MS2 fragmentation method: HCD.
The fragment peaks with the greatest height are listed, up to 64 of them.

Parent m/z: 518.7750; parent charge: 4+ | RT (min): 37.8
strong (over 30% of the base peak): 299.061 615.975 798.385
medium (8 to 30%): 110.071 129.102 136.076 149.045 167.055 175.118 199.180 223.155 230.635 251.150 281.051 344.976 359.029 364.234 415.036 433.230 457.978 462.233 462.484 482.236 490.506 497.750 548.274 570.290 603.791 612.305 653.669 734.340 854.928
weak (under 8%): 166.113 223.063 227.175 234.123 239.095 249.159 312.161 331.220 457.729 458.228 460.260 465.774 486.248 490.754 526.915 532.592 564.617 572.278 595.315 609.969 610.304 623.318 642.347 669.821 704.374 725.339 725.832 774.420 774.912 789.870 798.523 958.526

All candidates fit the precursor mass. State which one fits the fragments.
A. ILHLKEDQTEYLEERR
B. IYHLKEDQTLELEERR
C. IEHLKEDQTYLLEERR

Best fit: A
Ion matches (b and y): 19 for A, 6 for B and 7 for C.

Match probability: 99%
Annotated peaks:
110.071,imm. H
136.076,imm. Y
166.113,y2(2+)
175.118,y1
199.180,a2
223.155,int LH-28
227.175,b2
230.635,y3(2+)
251.150,int LH
331.220,y2
364.234,b3
433.230,y6(2+)
460.260,y3
462.233,y14(4+)
462.484,y14(4+)+i
490.506,y15(4+)
490.754,y15(4+)+i
497.750,y7(2+)
532.592,y12(3+)
548.274,y8(2+)
570.290,y13(3+)
572.278,y4-17
595.315,b10-18(2+)
603.791,y9-17(2+)
612.305,y9(2+)
615.975,y14(3+)
653.669,y15(3+)
669.821,y10(2+)
725.339,y11-18(2+)
725.832,y11-17(2+)
734.340,y11(2+)
789.870,y12-17(2+)
798.385,y12(2+)
854.928,y13(2+)